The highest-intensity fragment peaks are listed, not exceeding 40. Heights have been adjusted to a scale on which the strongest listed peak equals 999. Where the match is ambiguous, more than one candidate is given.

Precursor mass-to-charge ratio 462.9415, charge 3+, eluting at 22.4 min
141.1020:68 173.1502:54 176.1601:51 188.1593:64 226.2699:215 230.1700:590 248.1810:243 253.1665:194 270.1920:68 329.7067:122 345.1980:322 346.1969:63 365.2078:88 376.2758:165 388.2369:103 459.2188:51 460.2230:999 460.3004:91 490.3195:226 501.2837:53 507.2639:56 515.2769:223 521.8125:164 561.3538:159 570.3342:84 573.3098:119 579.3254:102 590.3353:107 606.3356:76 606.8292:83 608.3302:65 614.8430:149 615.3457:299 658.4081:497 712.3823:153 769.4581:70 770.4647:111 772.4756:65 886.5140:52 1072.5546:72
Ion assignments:
376.2758,y1
490.3195,y2
561.3538,y3
658.4081,y4
329.7067,y4(2+)
521.8125,y7(2+)
345.1980,b1
460.2230,b2
573.3098,b3
365.2078,b4(2+)
712.3823,b4-NH3
270.1920,internal-LR
230.1700,intact tag
Top hit: [+229.1629]-N[+0.9840]DLRPANK[+229.1629]
Certainty: 0.99
Elemental formula: C54[13C]8H105N15[15N]2O18 | Calculated mass: 1385.8033 Da | Mass error: -0.4 ppm | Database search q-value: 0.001 | From protein: Nuclear cap-binding protein subunit 3 (NCBP3, Q53F19) | Residues: 244-251 | Taxon: Homo sapiens | Neutral mass: 1385.803 Da

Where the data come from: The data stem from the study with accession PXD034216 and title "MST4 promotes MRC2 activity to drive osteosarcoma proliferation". The analysed material came from Homo sapiens. Conditions of this sample: strain: SaOS-2; material: osteosarcoma cells; tmt mix: MST4 overexpression and empty vector control, three replicates each. Cleavage enzyme: trypsin. Acquisition details: instrument Orbitrap Fusion, fragmentation HCD.